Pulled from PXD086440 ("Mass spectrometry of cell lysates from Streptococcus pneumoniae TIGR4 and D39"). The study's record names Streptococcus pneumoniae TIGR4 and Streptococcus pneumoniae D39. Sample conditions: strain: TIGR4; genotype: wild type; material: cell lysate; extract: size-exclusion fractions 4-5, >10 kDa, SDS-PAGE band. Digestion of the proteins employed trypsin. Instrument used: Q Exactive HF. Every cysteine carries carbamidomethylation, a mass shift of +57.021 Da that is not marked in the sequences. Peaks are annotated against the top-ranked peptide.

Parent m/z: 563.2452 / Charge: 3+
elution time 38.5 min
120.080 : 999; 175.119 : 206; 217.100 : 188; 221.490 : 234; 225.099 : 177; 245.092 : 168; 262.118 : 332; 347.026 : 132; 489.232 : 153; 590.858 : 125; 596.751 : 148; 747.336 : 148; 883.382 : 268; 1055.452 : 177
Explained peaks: immonium F 120.08 | y1 175.12 | int SH 225.10 | b2-NH3 245.09 | b2 262.12 | y4 489.23 | y10++ 596.75 | y9 1055.45
Matches: {"FNFSHGDHQEQGER": "90%"}
Monoisotopic mass: 1686.7135 Da
Share of listed intensity explained: 68%
Bond coverage: 5 of 13
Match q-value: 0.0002
From protein: Pyruvate kinase (pyk, A0A0H2ZQE0)
Position in protein: 55-68
Taxon: Streptococcus pneumoniae
Precursor neutral mass: 1686.714 Da
Residues whose order the peaks leave open: F1-N2, F3-S4, G6-E10, Q11-E13